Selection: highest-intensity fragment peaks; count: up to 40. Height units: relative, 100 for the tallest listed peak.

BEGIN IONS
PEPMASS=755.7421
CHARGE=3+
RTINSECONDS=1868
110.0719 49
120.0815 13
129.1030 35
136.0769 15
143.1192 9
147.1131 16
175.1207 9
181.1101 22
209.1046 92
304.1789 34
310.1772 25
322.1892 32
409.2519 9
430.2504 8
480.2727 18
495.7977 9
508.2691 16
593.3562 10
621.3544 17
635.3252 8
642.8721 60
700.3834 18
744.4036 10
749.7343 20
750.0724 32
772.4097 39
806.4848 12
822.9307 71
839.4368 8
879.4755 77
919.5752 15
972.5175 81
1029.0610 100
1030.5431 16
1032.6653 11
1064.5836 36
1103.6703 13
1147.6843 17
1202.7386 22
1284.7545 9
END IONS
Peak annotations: {"y(1) +R": 175.12, "y(14)^2": 700.38, "y(16)^2 +GS": 772.41, "y(17)^2 +T": 822.93, "y(18)^2 +L": 879.48, "y(19)^2 +W": 972.52, "y(20)^2 +L": 1029.06, "y(21)^2 +A": 1064.58, "b(2) +HA": 209.10, "b(3) +L": 322.19, "b(4) +W": 508.27, "b(5) +L": 621.35, "b(3)-H2O": 304.18, "b(15)-H2O^2": 744.40, "a(2)": 181.11, "a(4)": 480.27, "a(5)": 593.36, "prec-H2O^3": 749.73, "prec-NH3^3": 750.07, "imm H": 110.07}
Interpretation: HALWLTGSPIGAIGMSSRPTGR
Estimated confidence: 0.90
Other possibilities: none
Modified residues: none | Chemical formula: C99H161N31O28S | Calculated mass: 2264.1848 Da | Error: +8.7 ppm | Explained intensity: 70% | Cleavages seen: 8 of 21 | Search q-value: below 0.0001 | Source protein: histidine kinase (C3Y92_03180, A0A4P6HIE4) | Residues: 368-389 | Measured neutral mass: 2264.204 Da | Residues whose order the peaks leave open: G7-S8, P9-G21
Further peaks fit a co-eluting peptide: KVHDILGNLLVYK/2 at m/z 756.46, with y(1) 147.11, y(2) 310.18, y(7) 806.48, b(10) 1103.67, y(10) 1147.68, b(11) 1202.74

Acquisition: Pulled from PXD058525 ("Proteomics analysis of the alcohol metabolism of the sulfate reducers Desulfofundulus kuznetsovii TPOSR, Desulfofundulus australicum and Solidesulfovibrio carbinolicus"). The sample: material: cells; genotype: wild type; treatment: electron donor: methanol; dose: 20 mM; medium: sulfate basal medium with cobalt and vitamin B12; time: mid-exponential phase. The protein sample was treated with trypsin for digestion. Spectra were acquired by HCD fragmentation; the instrument was Orbitrap Exploris 480.